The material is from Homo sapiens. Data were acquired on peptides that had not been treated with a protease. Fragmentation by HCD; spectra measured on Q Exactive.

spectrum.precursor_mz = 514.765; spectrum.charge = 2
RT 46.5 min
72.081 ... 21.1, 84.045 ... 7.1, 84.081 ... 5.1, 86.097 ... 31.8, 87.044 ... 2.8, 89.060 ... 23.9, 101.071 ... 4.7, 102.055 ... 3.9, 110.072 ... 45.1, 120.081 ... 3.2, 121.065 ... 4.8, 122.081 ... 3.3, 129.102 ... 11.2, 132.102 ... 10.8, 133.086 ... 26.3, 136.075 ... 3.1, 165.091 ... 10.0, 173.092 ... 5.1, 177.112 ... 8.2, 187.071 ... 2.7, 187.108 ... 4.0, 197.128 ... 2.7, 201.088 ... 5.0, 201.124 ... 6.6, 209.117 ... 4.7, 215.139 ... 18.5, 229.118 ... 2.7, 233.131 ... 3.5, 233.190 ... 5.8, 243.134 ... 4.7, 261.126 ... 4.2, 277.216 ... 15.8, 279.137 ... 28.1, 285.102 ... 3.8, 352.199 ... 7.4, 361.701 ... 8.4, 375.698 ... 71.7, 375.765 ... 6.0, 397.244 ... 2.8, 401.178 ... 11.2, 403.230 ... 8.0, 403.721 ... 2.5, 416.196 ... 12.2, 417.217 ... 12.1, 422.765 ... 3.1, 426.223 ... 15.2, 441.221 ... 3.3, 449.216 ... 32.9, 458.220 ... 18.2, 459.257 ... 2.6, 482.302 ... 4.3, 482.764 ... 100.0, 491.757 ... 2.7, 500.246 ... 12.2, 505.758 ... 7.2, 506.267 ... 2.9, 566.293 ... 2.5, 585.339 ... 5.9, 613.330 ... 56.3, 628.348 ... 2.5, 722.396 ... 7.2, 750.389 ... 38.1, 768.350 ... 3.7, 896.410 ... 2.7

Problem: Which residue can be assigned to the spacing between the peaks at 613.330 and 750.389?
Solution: The gap equals 137.059 and corresponds to histidine (H), which has a residue mass of 137.059.

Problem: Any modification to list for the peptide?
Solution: Yes, it is modified: oxidation on M7.

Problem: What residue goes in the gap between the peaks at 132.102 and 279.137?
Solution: It works out to 147.035, which fits methionine (M) with oxidation (residue mass 147.035).

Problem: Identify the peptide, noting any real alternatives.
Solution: REDVIHM[Oxidation]L (0.99)

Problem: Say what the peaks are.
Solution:
- y1, 132.10
- y2, 279.14
- y3, 416.20
- y5, 628.35
- b3, 401.18
- b4, 500.25
- b5, 613.33
- b6, 750.39
- b6 2+, 375.70
- b7 2+, 449.22
- y2-CH4SO, 215.14
- y2-H2O, 261.13
- y3-CH4SO, 352.20
- a5, 585.34
- a6, 722.40
- precursor-CH4SO 2+, 482.76
- precursor-H2O 2+, 505.76
- HM[Oxidation] internal, 285.10
- immonium V, 72.08
- immonium E-H2O, 84.05
- immonium L/I, 86.10
- immonium E, 102.06
- immonium H, 110.07

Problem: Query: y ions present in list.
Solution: y1, y2, y3 and y5.